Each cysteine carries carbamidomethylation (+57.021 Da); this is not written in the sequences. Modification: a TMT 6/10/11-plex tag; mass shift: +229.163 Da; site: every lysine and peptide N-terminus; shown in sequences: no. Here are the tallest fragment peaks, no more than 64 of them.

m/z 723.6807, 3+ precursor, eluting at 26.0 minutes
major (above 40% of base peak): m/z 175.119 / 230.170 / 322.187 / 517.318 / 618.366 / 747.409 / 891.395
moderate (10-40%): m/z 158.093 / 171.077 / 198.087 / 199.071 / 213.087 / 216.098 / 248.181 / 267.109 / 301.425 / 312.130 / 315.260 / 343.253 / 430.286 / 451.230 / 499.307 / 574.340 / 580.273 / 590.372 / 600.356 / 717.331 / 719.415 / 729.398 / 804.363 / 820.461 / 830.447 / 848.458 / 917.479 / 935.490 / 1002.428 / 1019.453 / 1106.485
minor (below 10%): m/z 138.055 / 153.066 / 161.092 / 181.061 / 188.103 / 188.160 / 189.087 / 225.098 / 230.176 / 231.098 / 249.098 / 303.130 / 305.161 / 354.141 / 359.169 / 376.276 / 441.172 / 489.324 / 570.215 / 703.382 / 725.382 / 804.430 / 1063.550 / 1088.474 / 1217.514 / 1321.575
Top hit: LSSTETSQSQSSHEEFR [0.99]
Modified residues: only the fixed ones | Elemental formula: C86[13C]4H142N25[15N]O36 | Calculated monoisotopic mass: 2168.0185 Da | Precursor error: +0.8 ppm | Explained intensity: 87% | Species: Mus musculus
Peak labels: 158.09 = y1-NH3; 161.09 = internal ST-CO; 171.08 = internal ST-H2O; 175.12 = y1; 188.10 = internal SQ-CO; 189.09 = internal ST; 198.09 = internal SQ-H2O; 213.09 = internal TE-H2O; 216.10 = internal SQ; 225.10 = internal SH; 230.17 = whole tag; 231.10 = internal TE; 249.10 = internal HE-H2O; 267.11 = internal HE; 303.13 = internal SQS; 305.16 = y2-NH3; 312.13 = internal SSH; 315.26 = a1; 322.19 = y2; 343.25 = b1; 354.14 = internal SHE; 359.17 = y5 2+; 430.29 = b2; 441.17 = internal SSHE; 451.23 = y3; 489.32 = a3; 499.31 = b3-H2O; 517.32 = b3; 580.27 = y4; 590.37 = a4; 600.36 = b4-H2O; 618.37 = b4; 717.33 = y5; 719.42 = a5; 729.40 = b5-H2O; 747.41 = b5; 804.36 = y6; 820.46 = a6; 830.45 = b6-H2O; 848.46 = b6; 891.40 = y7; 917.48 = b7-H2O; 935.49 = b7; 1002.43 = y8-NH3; 1019.45 = y8; 1063.55 = b8; 1088.47 = y9-H2O; 1106.49 = y9; 1217.51 = y10-NH3; 1321.58 = y11

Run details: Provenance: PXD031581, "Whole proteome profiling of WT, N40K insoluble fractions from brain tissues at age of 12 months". The specimen is from Mus musculus. Conditions of this sample: run type: fraction series; material: hippocampus; time: 12 months of age; extract: RIPA-insoluble fraction (8 M urea, 2% SDS); tmt mix: wild type and N40K transgenic; fraction: 28. The peptides come from proteins digested with trypsin. Spectra from Q Exactive HF, fragmentation method HCD.